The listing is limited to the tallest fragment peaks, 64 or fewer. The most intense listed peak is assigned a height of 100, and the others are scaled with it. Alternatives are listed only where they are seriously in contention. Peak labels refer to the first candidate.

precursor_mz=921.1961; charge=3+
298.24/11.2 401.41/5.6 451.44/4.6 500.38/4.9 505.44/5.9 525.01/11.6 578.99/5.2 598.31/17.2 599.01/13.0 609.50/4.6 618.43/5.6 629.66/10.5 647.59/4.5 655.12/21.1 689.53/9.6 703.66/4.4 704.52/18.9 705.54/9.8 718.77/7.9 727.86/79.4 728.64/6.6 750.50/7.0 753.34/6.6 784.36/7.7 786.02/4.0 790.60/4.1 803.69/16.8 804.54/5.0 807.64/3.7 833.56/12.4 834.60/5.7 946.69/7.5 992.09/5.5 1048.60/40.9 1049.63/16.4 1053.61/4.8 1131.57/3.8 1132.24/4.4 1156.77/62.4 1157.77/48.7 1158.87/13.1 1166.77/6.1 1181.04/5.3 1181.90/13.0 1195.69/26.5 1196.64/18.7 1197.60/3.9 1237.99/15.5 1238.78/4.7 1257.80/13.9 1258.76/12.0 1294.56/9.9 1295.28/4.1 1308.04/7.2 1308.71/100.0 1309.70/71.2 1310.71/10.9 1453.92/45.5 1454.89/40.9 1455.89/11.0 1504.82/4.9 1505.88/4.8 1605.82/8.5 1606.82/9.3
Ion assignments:
401.41  y3
500.38  y4
647.59  y5
704.52  y6
833.56  y7
946.69  y8
1156.77  y10
578.99  y10^2
1257.80  y11
629.66  y11^2
1453.92  y13
727.86  y13^2
505.44  b2
618.43  b3
689.53  b4
790.60  b5
1048.60  b7
525.01  b7^2
1195.69  b8
598.31  b8^2
1308.71  b9
655.12  b9^2
1504.82  b11
1605.82  b12
803.69  b12^2
1131.57  b18^2
1237.99  b20^2
1294.56  b21^2
705.54  y6 13C
834.60  y7 13C
1049.63  b7 13C
1157.77  y10 13C
1196.64  b8 13C
1258.76  y11 13C
1309.70  b9 13C
1454.89  y13 13C
1505.88  b11 13C
1606.82  b12 13C
Peptide: (itraq8)-AELATEEFLPVTPILEGFVILR (very high)
Modified residues: an iTRAQ 8-plex tag on the N-terminus
Chemical formula: C123[13C]7H209N28[15N]O36
Calculated mass: 2760.5620 Da
Error: +1.6 ppm
Explained intensity: 82%
Cleavages seen: 17 of 21
From protein: 26S proteasome non-ATPase regulatory subunit 2 (Psmd2, Q4FZT9)
Stretches of unproven order: A1-E2, P10-V11, P13-I14

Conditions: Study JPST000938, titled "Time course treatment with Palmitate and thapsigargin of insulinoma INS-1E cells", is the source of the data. This one is from Rattus rattus. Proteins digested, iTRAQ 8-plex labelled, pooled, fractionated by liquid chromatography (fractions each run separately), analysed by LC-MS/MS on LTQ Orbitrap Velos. Conditions of this sample: material: INS-1E insulinoma cells; strain: INS-1E. The sample was digested using trypsin. Which instrument and fragmentation? LTQ Orbitrap Velos and CID. Fragment m/z values are accurate only to about 0.5.